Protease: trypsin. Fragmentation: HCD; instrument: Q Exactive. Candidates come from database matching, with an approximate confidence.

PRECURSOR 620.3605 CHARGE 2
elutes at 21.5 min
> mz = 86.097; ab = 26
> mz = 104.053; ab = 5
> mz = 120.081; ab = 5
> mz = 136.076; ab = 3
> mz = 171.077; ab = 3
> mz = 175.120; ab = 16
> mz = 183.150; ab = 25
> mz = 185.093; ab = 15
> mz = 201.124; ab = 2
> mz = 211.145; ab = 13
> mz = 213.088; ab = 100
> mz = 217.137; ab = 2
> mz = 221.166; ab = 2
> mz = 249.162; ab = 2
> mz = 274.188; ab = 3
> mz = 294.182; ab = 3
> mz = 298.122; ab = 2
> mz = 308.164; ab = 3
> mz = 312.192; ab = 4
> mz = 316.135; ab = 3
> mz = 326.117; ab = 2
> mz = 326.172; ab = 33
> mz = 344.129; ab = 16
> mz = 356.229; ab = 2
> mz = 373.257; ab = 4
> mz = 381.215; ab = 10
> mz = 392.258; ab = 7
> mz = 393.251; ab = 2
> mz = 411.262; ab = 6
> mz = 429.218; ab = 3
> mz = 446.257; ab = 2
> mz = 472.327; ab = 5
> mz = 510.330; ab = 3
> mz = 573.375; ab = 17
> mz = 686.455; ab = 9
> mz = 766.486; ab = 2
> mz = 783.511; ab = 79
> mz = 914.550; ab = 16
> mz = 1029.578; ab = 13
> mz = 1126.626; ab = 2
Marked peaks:
213.09 → int(PD)
783.51 → y(7)
326.17 → b(3)
86.10 → imm L/I
183.15 → a(2)
573.38 → y(5)
344.13 → int(PDM)
175.12 → y(1)
914.55 → y(8)
185.09 → int(PD-28)
1029.58 → y(9)
211.15 → b(2)
686.46 → y(6)
392.26 → y(7)^2
411.26 → int(PITV)
472.33 → y(4)
104.05 → imm M
312.19 → int(PIT)
373.26 → y(3)
294.18 → int(PIT-18)
510.33 → int(PITVV)
274.19 → y(2)
308.16 → b(3)-18
201.12 → int(TV)
766.49 → y(7)-17
1126.63 → y(10)
356.23 → y(3)-17
Best candidate: LPDMPITVVVR
P(correct): 99%
Competing matches: none close
Modifications: none
Chemical formula: C56H98N14O15S
Precursor mass error: +0.6 ppm
Cleavages seen: 10 of 10
Observed mass: 1238.706 Da
Residues whose order the peaks leave open: none